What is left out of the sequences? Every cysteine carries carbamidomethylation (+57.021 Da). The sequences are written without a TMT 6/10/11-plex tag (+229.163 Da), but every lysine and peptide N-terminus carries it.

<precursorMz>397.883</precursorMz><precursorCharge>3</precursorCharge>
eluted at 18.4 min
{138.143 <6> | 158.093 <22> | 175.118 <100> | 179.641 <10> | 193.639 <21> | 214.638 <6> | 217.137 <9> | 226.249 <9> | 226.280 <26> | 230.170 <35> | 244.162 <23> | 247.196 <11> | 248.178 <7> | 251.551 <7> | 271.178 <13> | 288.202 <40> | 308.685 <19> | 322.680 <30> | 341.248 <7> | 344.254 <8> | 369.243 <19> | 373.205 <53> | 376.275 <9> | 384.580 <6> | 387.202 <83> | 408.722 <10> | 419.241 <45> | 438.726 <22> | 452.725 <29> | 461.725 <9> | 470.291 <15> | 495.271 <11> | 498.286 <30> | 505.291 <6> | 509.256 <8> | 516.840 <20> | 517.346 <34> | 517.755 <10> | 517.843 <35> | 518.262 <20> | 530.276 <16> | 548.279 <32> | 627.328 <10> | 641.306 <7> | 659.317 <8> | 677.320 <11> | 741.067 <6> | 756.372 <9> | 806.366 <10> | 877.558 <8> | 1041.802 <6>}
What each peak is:
158.093	y1-17
175.118	y1
193.639	b1^2
230.170	intact tag
271.178	y2-17
288.202	y2
322.680	b3^2
387.202	b4^2
419.241	y3
452.725	b5^2
498.286	b2-17
509.256	b6^2
530.276	y4-18
548.279	y4
627.328	b3-17
659.317	y5-18
677.320	y5
756.372	b4-17
806.366	y6
Ranking:
1. REEEMIR - 0.99
Elemental formula: C46[13C]4H87N14[15N]O16S
Intensity explained: 55%
Protein: Paraspeckle component 1 (PSPC1, Q8WXF1)
Residues: 359-365
Order not shown by the fragments: none

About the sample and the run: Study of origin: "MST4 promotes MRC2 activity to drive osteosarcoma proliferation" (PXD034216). Derived from Homo sapiens. Sample details: strain: SaOS-2; material: osteosarcoma cells; tmt mix: MST4 overexpression and empty vector control, three replicates each. Cleavage enzyme: trypsin. Spectra from Orbitrap Fusion, fragmentation method HCD.